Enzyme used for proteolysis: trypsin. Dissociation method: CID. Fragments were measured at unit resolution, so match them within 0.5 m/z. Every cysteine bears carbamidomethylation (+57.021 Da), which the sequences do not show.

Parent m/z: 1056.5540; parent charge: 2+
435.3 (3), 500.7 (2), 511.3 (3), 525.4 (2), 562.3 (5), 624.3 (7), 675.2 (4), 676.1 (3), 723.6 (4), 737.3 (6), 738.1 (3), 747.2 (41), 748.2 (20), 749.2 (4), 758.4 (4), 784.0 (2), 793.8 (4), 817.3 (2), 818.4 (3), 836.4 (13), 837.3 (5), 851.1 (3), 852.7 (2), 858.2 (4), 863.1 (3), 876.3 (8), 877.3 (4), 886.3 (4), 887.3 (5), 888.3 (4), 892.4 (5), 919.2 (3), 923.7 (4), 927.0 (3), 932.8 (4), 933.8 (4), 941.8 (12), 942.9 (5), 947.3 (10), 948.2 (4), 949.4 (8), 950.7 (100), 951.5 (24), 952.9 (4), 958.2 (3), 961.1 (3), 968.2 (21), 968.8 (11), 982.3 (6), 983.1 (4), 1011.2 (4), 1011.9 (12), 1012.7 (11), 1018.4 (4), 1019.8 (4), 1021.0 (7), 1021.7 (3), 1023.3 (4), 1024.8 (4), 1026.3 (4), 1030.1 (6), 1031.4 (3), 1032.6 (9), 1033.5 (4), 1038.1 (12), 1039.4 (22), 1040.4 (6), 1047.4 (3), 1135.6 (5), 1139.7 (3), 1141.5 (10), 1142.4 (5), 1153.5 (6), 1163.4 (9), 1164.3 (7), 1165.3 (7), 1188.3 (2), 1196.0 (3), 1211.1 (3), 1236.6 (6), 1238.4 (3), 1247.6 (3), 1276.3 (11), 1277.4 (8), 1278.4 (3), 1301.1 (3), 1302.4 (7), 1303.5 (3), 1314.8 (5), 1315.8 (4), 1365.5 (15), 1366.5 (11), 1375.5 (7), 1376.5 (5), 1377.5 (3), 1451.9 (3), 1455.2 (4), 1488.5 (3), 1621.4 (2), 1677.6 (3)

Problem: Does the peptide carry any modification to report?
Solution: The answer is no.

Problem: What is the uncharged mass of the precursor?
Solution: M = (m/z − 1.00728) × 2 = 2111.093 Da.

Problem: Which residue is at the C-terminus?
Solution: Lysine, symbol K.

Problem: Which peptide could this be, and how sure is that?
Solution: {"VIPSGGIIVLTDAEPNTCGAK": 0.99}

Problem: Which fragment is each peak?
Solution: 624.3: b7; 737.3: b8; 738.1: b8 13C; 747.2: y7; 748.2: y7 13C; 818.4: b9-H2O; 836.4: b9; 837.3: b9 13C; 876.3: y8; 877.3: y8 13C; 947.3: y9; 948.2: y9 13C; 949.4: b10; 950.7: y19²⁺; 1032.6: b11-H2O; 1033.5: b11-H2O 13C; 1163.4: y11; 1164.3: y11 13C; 1236.6: b13; 1276.3: y12; 1277.4: y12 13C; 1365.5: b14; 1366.5: b14 13C; 1375.5: y13; 1376.5: y13 13C; 1488.5: y14

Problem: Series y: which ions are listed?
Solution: y7, y8, y9, y11, y12, y13, y14 and y19.

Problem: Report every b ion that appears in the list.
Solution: b7, b8, b9, b10, b13 and b14.

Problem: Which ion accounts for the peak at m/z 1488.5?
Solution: The ion observed at m/z 1488.5 is y14. It represents the last 14 residues (IVLTDAEPNTCGAK), charge 1+.

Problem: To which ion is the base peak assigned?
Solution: That's y19²⁺ at m/z 950.7, in other words the last 19 residues (PSGGIIVLTDAEPNTCGAK), charge 2+.